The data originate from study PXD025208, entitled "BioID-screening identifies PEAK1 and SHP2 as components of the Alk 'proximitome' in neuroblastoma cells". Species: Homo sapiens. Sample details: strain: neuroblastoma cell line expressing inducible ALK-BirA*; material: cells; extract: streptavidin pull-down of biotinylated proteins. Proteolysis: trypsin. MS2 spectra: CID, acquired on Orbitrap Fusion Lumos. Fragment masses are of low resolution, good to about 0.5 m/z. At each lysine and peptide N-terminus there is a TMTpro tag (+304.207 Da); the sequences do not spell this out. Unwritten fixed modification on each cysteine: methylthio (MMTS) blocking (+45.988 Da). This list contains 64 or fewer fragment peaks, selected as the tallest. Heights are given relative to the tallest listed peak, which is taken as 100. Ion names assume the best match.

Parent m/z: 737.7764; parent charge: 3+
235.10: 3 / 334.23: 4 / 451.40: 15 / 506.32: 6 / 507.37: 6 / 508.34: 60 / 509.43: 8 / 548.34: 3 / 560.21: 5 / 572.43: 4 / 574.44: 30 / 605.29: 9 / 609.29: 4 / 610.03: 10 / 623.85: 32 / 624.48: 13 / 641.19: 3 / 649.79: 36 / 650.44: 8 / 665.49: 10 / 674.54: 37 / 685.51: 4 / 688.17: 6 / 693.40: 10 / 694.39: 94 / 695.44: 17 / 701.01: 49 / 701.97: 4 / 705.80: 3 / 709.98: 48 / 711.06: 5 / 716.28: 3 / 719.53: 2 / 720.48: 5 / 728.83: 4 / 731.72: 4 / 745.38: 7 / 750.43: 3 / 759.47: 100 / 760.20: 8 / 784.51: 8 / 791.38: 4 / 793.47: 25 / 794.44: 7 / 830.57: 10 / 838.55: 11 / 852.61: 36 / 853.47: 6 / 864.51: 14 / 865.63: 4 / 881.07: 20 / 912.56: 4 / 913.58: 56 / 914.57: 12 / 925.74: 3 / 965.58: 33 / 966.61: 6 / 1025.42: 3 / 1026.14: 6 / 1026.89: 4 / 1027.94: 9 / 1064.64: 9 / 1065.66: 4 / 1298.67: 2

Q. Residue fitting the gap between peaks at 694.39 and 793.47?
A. Here the gap is 99.08, a match for valine (V) with its residue mass of 99.07.

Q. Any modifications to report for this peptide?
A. No, none.

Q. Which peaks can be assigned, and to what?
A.
y1 451.40
y2 508.34
y3 694.39
y4 793.47
y5 864.51
y6 965.58
y7 1064.64
y9 1298.67
y9++ 649.79
y14++ 925.74
b3 572.43
b4 685.51
b5 784.51
b6 913.58
b8++ 574.44
b9++ 623.85
b10++ 674.54
b11++ 709.98
b12++ 759.47
b13++ 852.61
b14++ 881.07
b10-H2O++ 665.49
b11-H2O++ 701.01
b12-H2O++ 750.43
a1 334.23
y2 isotope 509.43
y3 isotope 695.44
y4 isotope 794.44
y5 isotope 865.63
b6 isotope 914.57
y6 isotope 966.61
y7 isotope 1065.66

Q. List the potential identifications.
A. GPIIVEPHVTAVWGK (prob. 99%)

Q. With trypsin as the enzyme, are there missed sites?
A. Zero missed sites.

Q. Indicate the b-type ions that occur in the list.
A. b3, b4, b5, b6, b8, b9, b10, b11, b12, b13 and b14.

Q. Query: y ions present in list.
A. y1, y2, y3, y4, y5, y6, y7, y9 and y14.

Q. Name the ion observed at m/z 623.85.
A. m/z 623.85 corresponds to b9++, i.e. the first 9 residues (GPIIVEPHV), charge 2+.